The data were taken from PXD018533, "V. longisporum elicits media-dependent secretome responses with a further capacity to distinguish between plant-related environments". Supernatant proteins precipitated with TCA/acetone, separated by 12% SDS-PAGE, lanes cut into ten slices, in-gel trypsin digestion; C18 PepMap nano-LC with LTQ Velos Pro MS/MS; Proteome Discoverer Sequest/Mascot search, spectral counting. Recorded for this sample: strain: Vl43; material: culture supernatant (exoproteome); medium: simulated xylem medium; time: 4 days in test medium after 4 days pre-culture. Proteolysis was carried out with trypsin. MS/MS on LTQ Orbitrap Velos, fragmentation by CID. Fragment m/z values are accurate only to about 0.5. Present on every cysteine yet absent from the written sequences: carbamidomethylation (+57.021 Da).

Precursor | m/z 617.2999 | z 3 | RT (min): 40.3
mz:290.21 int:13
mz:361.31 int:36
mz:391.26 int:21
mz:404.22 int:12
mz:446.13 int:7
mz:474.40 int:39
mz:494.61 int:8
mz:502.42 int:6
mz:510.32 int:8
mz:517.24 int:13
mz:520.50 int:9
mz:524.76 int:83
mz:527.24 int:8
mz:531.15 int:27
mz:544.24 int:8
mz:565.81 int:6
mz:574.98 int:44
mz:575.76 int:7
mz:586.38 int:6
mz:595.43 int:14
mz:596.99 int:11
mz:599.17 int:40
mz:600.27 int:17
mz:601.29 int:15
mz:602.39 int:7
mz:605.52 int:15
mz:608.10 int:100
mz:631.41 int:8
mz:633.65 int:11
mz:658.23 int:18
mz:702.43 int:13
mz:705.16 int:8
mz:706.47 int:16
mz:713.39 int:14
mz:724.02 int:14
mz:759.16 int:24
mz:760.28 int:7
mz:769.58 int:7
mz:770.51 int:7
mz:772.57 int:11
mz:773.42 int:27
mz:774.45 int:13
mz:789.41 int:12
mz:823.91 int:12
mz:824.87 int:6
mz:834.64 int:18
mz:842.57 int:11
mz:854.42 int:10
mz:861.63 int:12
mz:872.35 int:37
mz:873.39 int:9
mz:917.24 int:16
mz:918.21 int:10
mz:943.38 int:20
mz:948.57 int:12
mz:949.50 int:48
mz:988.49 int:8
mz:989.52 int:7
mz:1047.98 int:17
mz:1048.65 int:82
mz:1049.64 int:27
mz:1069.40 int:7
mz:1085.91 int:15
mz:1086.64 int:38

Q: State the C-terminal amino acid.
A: Arginine, symbol R.

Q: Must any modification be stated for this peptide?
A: Yes. Reportable: oxidation on M1.

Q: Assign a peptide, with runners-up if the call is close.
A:
  M(ox)YNPLQQGLSANINDR	very high

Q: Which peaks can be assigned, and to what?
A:
y2 290.21
y3 404.22
y4 517.24
y5 631.41
y6 702.43
y7 789.41
y10^2 544.24
y11^2 608.10
y13^2 713.39
y14^2 770.51
b8 948.57
b9^2 531.15
b10^2 574.98
b13^2 724.02
b10-H2O^2 565.81

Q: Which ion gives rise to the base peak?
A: At m/z 608.10: y11^2, corresponding to the last 11 residues (QQGLSANINDR), charge 2+.

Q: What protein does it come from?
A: beta-glucosidase (BGL1, A0A0F6Q0S8), residues 211 to 226 (shared; other genes: 3).